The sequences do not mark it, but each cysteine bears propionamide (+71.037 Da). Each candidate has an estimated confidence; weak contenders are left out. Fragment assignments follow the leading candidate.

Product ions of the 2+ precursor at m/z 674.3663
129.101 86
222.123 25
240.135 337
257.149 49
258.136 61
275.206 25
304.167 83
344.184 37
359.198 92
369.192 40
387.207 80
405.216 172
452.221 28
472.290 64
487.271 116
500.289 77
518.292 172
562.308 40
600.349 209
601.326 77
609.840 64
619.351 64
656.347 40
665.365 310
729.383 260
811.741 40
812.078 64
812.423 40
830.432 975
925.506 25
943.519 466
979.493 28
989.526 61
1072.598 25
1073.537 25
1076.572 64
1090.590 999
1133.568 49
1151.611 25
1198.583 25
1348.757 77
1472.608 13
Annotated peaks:
359.198  y3 +SPR
487.271  y4 +Q
600.349  y5 +I
729.383  y6 +E
830.432  y7 +T
943.519  y8 +L
1090.590  y9 +F
609.840  y10++ +K
405.216  b3 +EKF
518.292  b4 +L
619.351  b5 +T
989.526  b8 +EIQ
1076.572  b9 +S
812.423  y7-H2O
925.506  y8-H2O
1072.598  y9-H2O
240.135  b2-H2O
387.207  b3-H2O
500.289  b4-H2O
601.326  b5-H2O
665.365  precursor-H2O++
344.184  int. LTE
Candidate peptides:
1) EKFLTEIQSPR (confidence 99%)
Theoretical neutral mass: 1346.7194 Da; Mass error: -1.0 ppm; Backbone bonds with an ion: 9 of 10; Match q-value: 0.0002; Stretches of unproven order: P10-R11

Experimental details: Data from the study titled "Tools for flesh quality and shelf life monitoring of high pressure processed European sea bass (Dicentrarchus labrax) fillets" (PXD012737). Sample: Dicentrarchus labrax. The study tests how high pressure processing (600 MPa, 25 °C, 5 min) affects the quality and shelf life of European sea bass fillets stored at 2 °C, compared with unprocessed control fillets. Label-free SWATH-MS proteomics was run on pooled myofibrillar and sarcoplasmic protein extracts from control and processed fillets after short-term and long-term storage. Myofibrillar (Tris/DTT/SDS) or sarcoplasmic (Tris) muscle extracts, acrylamide alkylation, short-GeLC in-gel trypsin digestion, C18 cleanup; nanoLC ChromXP C18 45 min gradient, TripleTOF 5600, IDA library of pooled mixture then SWATH per pool. Sample conditions: run type: pooled QC. Enzymatic digestion was performed using trypsin. Note that the instrument was TripleTOF 5600.